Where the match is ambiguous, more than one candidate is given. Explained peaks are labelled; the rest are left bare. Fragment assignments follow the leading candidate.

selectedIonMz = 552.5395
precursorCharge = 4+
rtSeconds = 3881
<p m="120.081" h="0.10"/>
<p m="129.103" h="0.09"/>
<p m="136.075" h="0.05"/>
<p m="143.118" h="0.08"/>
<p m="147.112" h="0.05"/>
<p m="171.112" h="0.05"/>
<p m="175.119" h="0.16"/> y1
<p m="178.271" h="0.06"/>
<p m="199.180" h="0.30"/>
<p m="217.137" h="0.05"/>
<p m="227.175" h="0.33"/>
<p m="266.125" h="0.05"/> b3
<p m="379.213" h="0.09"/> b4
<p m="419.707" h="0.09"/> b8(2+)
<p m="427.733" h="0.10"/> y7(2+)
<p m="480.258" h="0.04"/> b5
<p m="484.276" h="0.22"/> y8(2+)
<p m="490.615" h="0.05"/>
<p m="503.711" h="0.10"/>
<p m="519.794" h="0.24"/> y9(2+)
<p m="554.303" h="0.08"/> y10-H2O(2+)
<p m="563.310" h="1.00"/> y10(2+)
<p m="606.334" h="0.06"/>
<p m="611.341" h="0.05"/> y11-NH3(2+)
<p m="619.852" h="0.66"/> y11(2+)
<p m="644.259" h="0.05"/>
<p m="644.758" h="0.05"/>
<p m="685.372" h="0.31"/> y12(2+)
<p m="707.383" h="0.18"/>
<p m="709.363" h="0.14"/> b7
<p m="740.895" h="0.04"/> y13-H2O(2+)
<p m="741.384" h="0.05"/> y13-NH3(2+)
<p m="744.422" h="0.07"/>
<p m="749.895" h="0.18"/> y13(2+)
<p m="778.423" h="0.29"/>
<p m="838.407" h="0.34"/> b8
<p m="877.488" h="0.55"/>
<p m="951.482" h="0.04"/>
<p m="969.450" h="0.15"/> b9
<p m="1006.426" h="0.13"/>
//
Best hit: GAHLTTQEMLSALASHIRDR, near certain
Modifications: none; Calculated monoisotopic mass: 2206.1277 Da; Error: +0.5 ppm; Matched intensity: 59%; Source protein: Large ribosomal subunit protein mL53 (Mrpl53, Q9D1H8); Stretches of unproven order: G1-H3, T6-Q7, A14-D19
Probable co-eluting peptide: ILVATNLFGR [z=2] - 227.18 b2, 606.33 y5, 707.38 y6, 778.42 y7, 877.49 y8

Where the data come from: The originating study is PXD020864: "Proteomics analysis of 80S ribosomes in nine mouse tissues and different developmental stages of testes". The sample is from Mus musculus. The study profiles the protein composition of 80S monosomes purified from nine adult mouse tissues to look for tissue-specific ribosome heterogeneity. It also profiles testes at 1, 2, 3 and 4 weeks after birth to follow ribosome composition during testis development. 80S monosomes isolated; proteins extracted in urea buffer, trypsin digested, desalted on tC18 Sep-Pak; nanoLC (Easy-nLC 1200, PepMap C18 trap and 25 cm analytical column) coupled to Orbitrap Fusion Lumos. The sample: material: kidney; time: adult; extract: 80S ribosome (monosome) proteins. Proteolysis was carried out with trypsin. The instrument in this experiment was Orbitrap Fusion Lumos; ions were fragmented by HCD.